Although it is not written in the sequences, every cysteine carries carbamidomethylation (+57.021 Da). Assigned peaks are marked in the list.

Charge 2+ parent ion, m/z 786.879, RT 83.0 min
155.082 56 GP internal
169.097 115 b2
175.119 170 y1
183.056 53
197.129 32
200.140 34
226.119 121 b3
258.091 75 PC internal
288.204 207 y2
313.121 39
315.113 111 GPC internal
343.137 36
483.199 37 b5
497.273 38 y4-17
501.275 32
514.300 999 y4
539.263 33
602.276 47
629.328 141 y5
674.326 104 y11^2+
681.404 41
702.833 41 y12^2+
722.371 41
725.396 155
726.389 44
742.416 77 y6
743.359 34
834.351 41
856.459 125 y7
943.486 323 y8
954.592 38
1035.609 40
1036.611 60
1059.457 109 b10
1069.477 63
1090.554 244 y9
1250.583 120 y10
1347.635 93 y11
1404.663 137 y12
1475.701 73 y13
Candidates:
1. PAGPCFSNIDPELR, almost certain
Molecular formula: C68H105N19O22S | Calculated mass: 1571.7402 Da | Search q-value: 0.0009 | Measured neutral mass: 1571.743 Da | Termini: one end was not made by the enzyme | Order not fixed by the main ion series: P11-E12

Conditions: Sample from Bombyx mori. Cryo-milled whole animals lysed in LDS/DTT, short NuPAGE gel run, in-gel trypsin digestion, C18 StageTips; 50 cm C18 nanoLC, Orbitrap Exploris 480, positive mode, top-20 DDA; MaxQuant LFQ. Sample conditions: material: whole animal; time: pupa, day 3 post-pupation; stage: pupa. Digested with trypsin. Spectra were recorded on Orbitrap Exploris 480 using HCD fragmentation.